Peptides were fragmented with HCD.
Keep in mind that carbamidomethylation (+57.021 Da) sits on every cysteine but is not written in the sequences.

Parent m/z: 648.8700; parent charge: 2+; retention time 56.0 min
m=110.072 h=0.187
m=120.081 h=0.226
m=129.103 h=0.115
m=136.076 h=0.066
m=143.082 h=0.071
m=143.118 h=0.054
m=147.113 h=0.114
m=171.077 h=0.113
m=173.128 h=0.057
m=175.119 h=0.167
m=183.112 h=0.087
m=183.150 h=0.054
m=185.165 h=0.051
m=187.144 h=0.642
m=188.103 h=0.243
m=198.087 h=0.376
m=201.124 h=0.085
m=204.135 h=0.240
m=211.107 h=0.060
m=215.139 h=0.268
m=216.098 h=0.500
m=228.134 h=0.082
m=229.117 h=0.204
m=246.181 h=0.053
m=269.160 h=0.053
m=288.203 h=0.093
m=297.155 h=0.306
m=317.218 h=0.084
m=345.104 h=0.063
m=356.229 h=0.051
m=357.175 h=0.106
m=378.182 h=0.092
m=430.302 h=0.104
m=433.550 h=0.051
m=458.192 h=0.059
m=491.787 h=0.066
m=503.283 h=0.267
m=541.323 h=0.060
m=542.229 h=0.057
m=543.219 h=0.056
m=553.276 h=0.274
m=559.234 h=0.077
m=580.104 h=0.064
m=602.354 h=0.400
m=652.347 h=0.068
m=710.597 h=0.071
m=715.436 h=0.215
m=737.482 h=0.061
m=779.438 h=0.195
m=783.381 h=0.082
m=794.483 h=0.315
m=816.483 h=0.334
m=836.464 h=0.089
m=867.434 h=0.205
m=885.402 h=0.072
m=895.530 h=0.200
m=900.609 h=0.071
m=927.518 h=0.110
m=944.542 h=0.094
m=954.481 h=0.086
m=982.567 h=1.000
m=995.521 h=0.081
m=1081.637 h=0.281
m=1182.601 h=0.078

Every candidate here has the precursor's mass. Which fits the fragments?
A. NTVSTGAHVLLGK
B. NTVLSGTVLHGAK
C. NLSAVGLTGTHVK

The peptide is NTVSTGAHVLLGK (A). b and y ions matched to peaks: 12 for A, 6 for B and 5 for C.

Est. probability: 99%
Assigned peaks: {"imm(H)": 110.072, "y1-H2O": 129.103, "y1": 147.113, "internal TV-CO": 173.128, "internal TV-H2O": 183.112, "a2": 188.103, "b2-H2O": 198.087, "internal TV": 201.124, "y2": 204.135, "b2": 216.098, "b3-H2O": 297.155, "y3": 317.218, "y4": 430.302, "y10^2": 491.787, "y11^2": 541.323, "y8": 794.483, "b9": 867.434, "y9": 895.530, "y10": 982.567, "y11": 1081.637}